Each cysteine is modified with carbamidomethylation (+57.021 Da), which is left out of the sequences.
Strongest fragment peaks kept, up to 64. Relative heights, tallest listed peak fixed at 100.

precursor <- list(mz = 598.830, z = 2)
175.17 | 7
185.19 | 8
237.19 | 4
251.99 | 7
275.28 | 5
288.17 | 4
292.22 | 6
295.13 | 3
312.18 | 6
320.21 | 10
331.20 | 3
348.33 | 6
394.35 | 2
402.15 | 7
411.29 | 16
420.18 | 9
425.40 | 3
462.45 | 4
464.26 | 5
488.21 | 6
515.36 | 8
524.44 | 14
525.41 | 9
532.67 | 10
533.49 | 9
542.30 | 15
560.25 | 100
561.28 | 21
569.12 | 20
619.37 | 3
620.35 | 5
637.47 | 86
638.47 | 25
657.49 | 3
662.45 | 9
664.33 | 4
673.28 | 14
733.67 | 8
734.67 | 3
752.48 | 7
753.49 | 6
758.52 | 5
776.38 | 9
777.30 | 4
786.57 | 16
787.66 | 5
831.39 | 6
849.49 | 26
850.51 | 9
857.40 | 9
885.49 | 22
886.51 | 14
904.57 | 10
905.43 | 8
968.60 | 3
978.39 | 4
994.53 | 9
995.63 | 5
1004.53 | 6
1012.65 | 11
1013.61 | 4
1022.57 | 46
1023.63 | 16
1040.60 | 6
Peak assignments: 560.25 b4, 637.47 y5, 1022.57 b8, 849.49 y7, 638.47 y5 iso1, 885.49 b7, 561.28 b4 iso1, 786.57 b6, 411.29 y3, 1023.63 b8 iso1, 542.30 b4-18, 673.28 b5, 524.44 y4, 886.51 b7 iso1, 1012.65 y8, 320.21 a2, 850.51 y7 iso1, 994.53 y8-18 or a8, 185.19 b1, 175.17 y1, 752.48 y6, 348.33 b2, 1004.53 b8-18, 312.18 y2, 620.35 y5-17, 787.66 b6 iso1, 758.52 a6, 1013.61 y8 iso1, 425.40 y7^2+, 331.20 b2-17, 295.13 y2-17, 394.35 y3-17
Possible sequences:
1) [Formyl]-RYPDLIVHR | 90%
Molecular formula: C54H85N17O14; Share of listed intensity explained: 72%; Bonds covered: 8 of 8; Source protein: Ribonuclease R (rnr, O32231); Protein's organism: Bacillus subtilis; Observed mass: 1195.645 Da; Order not fixed by the main ion series: none

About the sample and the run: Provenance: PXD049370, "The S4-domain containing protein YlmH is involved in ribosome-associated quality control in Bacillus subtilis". Taxonomy: Bacillus subtilis subsp. subtilis str. 168. Experimental condition: strain: 168; material: cells; medium: LB; extract: anti-FLAG affinity pull-down, in-gel tryptic digest. Digestion was done with trypsin. Tandem mass spectra were obtained on Q Exactive Plus. Fragment tolerance: 0.5 m/z.